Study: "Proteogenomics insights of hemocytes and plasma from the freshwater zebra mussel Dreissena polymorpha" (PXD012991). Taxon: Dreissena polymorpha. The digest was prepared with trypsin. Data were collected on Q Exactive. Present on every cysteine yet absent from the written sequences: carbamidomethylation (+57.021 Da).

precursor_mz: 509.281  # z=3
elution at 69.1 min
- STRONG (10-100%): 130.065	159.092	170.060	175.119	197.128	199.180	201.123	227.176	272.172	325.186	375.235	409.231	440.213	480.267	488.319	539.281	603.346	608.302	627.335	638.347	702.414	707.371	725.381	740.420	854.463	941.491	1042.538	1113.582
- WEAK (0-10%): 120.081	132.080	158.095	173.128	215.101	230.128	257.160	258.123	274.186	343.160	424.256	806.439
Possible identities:
#1 LLWATSNLFAHPR (almost certain)
Formula: C72H108N20O17
Share of listed intensity explained: 39%
From protein: Xylose isomerase (DPMN_174954, A0A9D4E4B6)
Position in protein: 162-174
Residues the ladder does not order: none
Labelled peaks: 175.119 is y1 +R, 272.172 is y2 +P, 409.231 is y3 +H, 480.267 is y4 +A, 627.335 is y5 +F, 740.420 is y6 +L, 854.463 is y7 +N, 941.491 is y8 +S, 1042.538 is y9 +T, 1113.582 is y10 +A, 227.176 is b2 +LL, 158.095 is y1-NH3, 199.180 is a2, 120.081 is immonium F, 159.092 is immonium W
Looks chimeric with: VPVQDVSVVDLTVR [z=3] - 197.128 is b2, 274.186 is y2, 375.235 is y3, 424.256 is b4, 488.319 is y4, 539.281 is b5, 603.346 is y5, 638.347 is b6, 702.414 is y6, 725.381 is b7